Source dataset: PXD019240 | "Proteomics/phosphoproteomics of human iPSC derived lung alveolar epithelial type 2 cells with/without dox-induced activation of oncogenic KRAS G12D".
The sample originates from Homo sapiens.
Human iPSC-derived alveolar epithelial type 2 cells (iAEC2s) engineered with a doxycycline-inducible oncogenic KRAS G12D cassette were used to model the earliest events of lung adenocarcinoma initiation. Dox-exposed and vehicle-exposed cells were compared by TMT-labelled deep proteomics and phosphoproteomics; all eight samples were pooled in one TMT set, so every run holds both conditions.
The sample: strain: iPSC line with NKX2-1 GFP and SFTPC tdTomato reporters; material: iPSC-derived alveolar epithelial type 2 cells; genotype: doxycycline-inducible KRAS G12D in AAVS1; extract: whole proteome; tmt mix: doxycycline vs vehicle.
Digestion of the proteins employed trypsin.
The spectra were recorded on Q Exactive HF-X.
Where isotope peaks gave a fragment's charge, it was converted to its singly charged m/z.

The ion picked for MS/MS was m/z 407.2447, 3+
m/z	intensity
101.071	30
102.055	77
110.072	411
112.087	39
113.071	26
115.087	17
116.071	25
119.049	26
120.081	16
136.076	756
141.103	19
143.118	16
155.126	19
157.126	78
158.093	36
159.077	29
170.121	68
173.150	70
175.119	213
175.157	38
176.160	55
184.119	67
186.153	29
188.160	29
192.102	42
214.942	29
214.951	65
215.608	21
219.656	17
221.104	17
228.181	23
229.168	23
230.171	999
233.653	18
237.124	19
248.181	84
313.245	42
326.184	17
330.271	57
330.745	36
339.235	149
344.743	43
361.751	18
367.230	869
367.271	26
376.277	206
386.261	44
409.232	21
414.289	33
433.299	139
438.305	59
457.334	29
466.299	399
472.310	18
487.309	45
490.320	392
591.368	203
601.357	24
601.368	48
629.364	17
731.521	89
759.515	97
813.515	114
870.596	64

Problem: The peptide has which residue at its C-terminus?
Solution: Lysine, K.

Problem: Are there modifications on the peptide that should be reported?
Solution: Yes. To be listed: a TMT 6/10/11-plex tag on the N-terminus and a TMT 6/10/11-plex tag on K7.

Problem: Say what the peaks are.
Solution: y1 376.277, y2 433.299, y3 490.320, y4 591.368, b1 367.230, b1^2 184.119, b2 466.299, b2^2 233.653, b3 629.364, y3-18 472.310, a1 339.235, a2 438.305, a3 601.368, TG internal 159.077, immonium H 110.072, immonium Y 136.076, whole tag 230.171

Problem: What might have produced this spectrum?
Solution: (tmt)-HVYTGGK(tmt)
Estimated confidence: 0.98

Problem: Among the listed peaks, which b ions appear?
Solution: b1, b2 and b3.

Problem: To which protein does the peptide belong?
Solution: Transducin-like enhancer protein 1 (TLE1, Q04724), residues 498 to 504 (other genes whose proteins hold it: 3).